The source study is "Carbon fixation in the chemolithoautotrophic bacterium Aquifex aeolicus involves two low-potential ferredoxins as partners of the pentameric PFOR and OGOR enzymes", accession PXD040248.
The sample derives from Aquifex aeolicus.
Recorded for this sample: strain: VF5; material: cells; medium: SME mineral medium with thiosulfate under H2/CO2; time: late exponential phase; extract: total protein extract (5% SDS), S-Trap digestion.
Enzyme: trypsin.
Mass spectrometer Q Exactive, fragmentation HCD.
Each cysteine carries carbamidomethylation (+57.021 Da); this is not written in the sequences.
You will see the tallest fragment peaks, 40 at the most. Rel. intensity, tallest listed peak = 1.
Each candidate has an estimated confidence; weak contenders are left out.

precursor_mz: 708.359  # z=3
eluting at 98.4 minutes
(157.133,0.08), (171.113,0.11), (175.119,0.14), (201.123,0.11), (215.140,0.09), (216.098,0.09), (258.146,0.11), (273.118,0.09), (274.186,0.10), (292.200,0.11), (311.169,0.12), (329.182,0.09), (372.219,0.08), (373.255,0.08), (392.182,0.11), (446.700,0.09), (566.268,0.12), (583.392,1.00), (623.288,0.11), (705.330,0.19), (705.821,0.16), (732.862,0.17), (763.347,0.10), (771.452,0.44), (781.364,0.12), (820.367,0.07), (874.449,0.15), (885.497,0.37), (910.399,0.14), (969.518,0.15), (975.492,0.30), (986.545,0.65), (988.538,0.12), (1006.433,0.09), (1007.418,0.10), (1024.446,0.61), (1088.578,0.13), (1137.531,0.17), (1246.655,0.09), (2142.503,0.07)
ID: HSNNLGGTEGGITNGMPIVVR
Estimated confidence: 99%
Runners-up: none found
Modifications: none
Calculated mass: 2122.0589 Da
Share of listed intensity explained: 76%
Backbone bonds with an ion: 13 of 20
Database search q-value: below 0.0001
From protein: Chorismate synthase (aroC, O66493)
Location: 297-317
Neutral mass: 2122.055 Da
Order not shown by the fragments: H1-L5, G7-T8, P17-I18
Peak annotations: internal LG = 171.113, y1 = 175.119, internal IT = 215.140, internal TN = 216.098, internal TNG = 273.118, y2 = 274.186, y5(2+) = 292.200, internal ITN-H2O = 311.169, internal ITN = 329.182, y3 = 373.255, b9-H2O(2+) = 446.700, b5 = 566.268, y5 = 583.392, b6 = 623.288, b15(2+) = 705.330, b8-H2O = 763.347, y7 = 771.452, b8 = 781.364, y8 = 885.497, b9 = 910.399, y9-NH3 = 969.518, y9 = 986.545, b11-H2O = 1006.433, b11-NH3 = 1007.418, b11 = 1024.446, b12 = 1137.531